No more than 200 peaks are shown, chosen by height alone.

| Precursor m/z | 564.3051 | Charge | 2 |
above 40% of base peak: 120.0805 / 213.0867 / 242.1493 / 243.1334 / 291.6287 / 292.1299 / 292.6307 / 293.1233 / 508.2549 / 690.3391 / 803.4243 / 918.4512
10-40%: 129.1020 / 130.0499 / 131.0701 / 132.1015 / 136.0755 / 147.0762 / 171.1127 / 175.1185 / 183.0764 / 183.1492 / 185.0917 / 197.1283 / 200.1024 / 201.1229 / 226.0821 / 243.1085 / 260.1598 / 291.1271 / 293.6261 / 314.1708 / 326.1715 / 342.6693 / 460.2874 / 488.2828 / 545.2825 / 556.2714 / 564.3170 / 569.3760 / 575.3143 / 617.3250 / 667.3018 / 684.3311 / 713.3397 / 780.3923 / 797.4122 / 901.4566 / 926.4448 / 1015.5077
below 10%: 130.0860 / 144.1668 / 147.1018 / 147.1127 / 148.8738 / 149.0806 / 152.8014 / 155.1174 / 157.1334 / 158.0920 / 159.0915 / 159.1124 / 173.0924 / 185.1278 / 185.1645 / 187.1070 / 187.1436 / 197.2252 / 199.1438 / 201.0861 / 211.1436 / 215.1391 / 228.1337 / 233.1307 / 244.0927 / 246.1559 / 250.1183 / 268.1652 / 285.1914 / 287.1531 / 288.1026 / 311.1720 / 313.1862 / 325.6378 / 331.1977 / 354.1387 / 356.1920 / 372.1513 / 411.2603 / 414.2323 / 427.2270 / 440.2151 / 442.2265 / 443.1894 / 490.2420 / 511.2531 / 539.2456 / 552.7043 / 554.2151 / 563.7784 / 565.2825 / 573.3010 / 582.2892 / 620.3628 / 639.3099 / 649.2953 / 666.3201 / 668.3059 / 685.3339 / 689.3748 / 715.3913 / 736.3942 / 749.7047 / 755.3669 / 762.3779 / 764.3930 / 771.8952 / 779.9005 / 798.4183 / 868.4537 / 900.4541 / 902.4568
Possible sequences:
1. LGAAENQIAQL 99%
Error: -2.3 ppm | Cleavages seen: 9 of 10 | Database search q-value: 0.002 | Protein match: Protein CHUP1, chloroplastic (AXG93_1593s1130, A0A176WMQ7) | Protein's organism: Marchantia polymorpha | Measured neutral mass: 1126.596 Da
Interpreted peaks: 132.1015: y1, 260.1598: y2, 331.1977: y3, 171.1127: b2, 242.1493: b3, 313.1862: b4, 442.2265: b5, 556.2714: b6, 684.3311: b7, 797.4122: b8, 868.4537: b9, 243.1334: y2-17, 314.1708: y3-17, 539.2456: b6-17, 666.3201: b7-18, 667.3018: b7-17, 780.3923: b8-17, 285.1914: a4, 414.2323: a5, 200.1024: int(GAA), 354.1387: int(ENQ-18), 356.1920: int(NQI), 372.1513: int(ENQ), 427.2270: int(NQIA), 443.1894: int(AENQ), 668.3059: b7-17 13C, 685.3339: b7 13C, 798.4183: b8 13C

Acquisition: Species of origin: Marchantia polymorpha. The peptides come from proteins digested with trypsin. Fragment spectra were generated by HCD and measured on Orbitrap Exploris 480.